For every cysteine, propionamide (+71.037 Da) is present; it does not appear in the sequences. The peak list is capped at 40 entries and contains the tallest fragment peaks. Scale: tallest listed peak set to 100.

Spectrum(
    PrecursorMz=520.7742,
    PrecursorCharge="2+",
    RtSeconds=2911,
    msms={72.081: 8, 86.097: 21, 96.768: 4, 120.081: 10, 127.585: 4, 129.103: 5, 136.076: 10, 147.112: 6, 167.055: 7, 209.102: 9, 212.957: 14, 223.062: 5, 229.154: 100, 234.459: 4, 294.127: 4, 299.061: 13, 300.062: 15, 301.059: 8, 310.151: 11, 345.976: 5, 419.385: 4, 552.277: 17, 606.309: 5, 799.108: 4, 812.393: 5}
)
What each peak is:
  86.097 immonium L/I
  136.076 immonium Y
  209.102 b2+
  229.154 y2+
  310.151 b3+
  552.277 b5+
  812.393 b7+
Best match: AHTLEPYPL 98%
Formula: C49H73N11O14; Calculated monoisotopic mass: 1039.5338 Da; Cleavages seen: 4 of 8; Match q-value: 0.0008; Organism: Bos taurus; Measured neutral mass: 1039.534 Da; Specificity: one end was not made by the enzyme; Order taken from the database: A1-H2, L4-E5, P6-Y7, P8-L9

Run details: Source species: Bos taurus. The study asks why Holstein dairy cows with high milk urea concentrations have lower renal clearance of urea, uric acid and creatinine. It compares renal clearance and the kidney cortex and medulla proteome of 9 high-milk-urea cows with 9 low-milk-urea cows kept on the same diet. Recorded for this sample: strain: German Holstein; material: kidney cortex and medulla; medium: total mixed ration, 15% crude protein. The digestion used trypsin. The experiment used Q Exactive HF as its mass spectrometer.